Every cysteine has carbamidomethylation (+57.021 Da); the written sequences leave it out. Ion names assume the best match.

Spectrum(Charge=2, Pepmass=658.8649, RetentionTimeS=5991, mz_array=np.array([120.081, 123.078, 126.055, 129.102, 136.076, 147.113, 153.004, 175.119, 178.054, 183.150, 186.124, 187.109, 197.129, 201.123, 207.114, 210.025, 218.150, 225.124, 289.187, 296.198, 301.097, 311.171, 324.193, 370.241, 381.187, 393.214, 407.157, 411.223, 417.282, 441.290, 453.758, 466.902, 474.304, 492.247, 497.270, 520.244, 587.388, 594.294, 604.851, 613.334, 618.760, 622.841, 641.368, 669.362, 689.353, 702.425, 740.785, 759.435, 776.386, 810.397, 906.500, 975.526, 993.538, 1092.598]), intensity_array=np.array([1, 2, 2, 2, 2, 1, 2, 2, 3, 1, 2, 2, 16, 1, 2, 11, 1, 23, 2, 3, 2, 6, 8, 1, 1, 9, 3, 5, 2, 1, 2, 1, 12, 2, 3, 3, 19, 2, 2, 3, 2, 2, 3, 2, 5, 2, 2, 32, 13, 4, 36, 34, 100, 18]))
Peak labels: 147.113 y_1 +K | 218.150 y_2 +A | 289.187 y_3 +A | 417.282 y_4 +K | 474.304 y_5 +G | 587.388 y_6 +I | 759.435 y_8 +GD | 906.500 y_9 +F | 453.758 y_9^2 | 993.538 y_10 +S | 497.270 y_10^2 | 1092.598 y_11 +V | 126.055 b_1 +[+27.9949]-P | 225.124 b_2 +V | 324.193 b_3 +V | 411.223 b_4 +S | 129.102 y_1-18 | 201.123 y_2-17 | 975.526 y_10-18 | 207.114 b_2-18 | 393.214 b_4-18 | 197.129 a_2 | 296.198 a_3 | 186.124 internal GK | 187.109 internal VS | 407.157 internal SFGD | 120.081 F immonium
Proposed peptide: [+27.9949]-PVVSFGDIGKAAK
Probability: 85%
Molecular formula: C60H97N15O18 | Intensity explained: 81% | Bond coverage: 11 of 12 | Precursor neutral mass: 1315.715 Da

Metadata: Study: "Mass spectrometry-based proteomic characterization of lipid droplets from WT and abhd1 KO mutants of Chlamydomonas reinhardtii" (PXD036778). organism=Chlamydomonas reinhardtii. Protein cleavage by trypsin. Instrument of acquisition: Q Exactive HF.